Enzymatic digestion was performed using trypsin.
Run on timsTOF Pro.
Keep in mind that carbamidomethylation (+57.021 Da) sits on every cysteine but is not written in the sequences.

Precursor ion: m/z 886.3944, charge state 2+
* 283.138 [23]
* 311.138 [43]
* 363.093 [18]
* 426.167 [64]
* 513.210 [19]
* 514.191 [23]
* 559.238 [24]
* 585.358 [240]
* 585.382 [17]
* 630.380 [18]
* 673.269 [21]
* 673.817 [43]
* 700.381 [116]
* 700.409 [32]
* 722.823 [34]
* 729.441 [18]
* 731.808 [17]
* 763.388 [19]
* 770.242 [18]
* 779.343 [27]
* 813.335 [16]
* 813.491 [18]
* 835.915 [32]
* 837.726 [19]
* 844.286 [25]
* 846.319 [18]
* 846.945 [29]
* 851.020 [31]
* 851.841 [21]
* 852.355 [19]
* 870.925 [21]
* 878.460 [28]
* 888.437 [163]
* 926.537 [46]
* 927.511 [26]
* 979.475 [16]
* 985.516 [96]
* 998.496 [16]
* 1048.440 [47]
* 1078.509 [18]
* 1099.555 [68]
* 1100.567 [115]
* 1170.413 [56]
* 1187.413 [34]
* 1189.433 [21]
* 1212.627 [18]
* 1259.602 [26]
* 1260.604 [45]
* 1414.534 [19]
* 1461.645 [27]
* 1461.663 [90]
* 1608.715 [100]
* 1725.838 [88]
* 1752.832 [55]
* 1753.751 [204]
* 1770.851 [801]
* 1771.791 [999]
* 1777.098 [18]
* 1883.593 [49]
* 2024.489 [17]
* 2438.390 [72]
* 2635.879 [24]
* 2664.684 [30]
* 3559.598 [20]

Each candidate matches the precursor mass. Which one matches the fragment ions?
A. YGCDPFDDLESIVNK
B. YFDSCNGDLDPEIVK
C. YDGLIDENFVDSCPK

B fits best.

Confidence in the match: firm
What each peak is: 311.138 = b2, 363.093 = internal DSC, 426.167 = b3, 585.358 = y5, 673.817 = y12^2, 700.381 = y6, 722.823 = y13-17^2, 770.242 = b6-17, 844.286 = b7, 985.516 = y9, 1099.555 = y10, 1170.413 = b10-17, 1187.413 = b10, 1259.602 = y11, 1461.645 = y13, 1608.715 = y14